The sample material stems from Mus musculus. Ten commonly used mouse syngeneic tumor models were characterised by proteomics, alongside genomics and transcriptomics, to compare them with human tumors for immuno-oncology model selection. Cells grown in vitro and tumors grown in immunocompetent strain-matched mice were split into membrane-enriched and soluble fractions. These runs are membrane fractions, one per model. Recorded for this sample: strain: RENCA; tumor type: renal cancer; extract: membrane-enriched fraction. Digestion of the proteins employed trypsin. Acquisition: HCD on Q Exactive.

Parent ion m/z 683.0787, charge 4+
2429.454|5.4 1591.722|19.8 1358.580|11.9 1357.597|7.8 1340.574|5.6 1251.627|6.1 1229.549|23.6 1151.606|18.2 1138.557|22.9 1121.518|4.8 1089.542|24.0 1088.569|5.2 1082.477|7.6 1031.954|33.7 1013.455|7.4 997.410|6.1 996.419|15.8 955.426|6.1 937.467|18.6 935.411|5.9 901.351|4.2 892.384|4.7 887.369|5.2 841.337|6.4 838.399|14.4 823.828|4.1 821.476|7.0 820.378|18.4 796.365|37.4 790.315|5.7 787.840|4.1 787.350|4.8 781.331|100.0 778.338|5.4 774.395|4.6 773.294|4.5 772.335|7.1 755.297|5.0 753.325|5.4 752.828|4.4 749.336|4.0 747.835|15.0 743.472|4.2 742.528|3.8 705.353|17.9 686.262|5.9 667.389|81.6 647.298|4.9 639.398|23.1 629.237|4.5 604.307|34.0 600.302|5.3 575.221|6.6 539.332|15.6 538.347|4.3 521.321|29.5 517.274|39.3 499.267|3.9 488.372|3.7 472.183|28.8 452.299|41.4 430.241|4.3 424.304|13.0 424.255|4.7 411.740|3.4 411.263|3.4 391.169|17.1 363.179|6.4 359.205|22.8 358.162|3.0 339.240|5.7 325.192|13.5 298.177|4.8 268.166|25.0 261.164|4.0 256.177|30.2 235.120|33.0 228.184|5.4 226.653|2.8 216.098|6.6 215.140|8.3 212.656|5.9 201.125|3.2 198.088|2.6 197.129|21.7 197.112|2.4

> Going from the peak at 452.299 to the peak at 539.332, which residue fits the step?
gap=87.033; residue=serine (S); residue mass=87.032

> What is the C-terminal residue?
Arginine, symbol R.

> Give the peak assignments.
197.129 int(VP), 198.088 int(SQ-18), 216.098 int(SQ), 226.653 b4(2+), 228.184 a2, 235.120 int(PH), 256.177 b2, 261.164 b5-18(2+), 325.192 b6-18(2+), 359.205 y3, 363.179 int(PHQ), 424.304 a4, 430.241 y4, 452.299 b4, 499.267 y5-18, 517.274 y5, 521.321 b5-18, 539.332 b5, 604.307 y6, 639.398 a6, 667.389 b6, 705.353 y7, 747.835 y13(2+), 787.350 y14-18(2+), 787.840 y14-17(2+), 796.365 y14(2+), 820.378 y8, 935.411 y9, 1031.954 y19(2+), 1082.477 y10, 1138.557 b11, 1229.549 y11, 1340.574 y12-17, 1357.597 y12, 1591.722 y14

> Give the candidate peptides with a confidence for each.
RVPVSQPGMADPHQFFDDTSSAPSR (prob. 99%)

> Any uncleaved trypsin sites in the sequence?
The chain stayed uncut after R1, which makes 1.

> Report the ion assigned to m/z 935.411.
Ion: y9. m/z: 935.411. Corresponds to the last 9 residues (DDTSSAPSR), charge 1+.

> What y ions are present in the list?
y3, y4, y5, y6, y7, y8, y9, y10, y11, y12, y13, y14 and y19.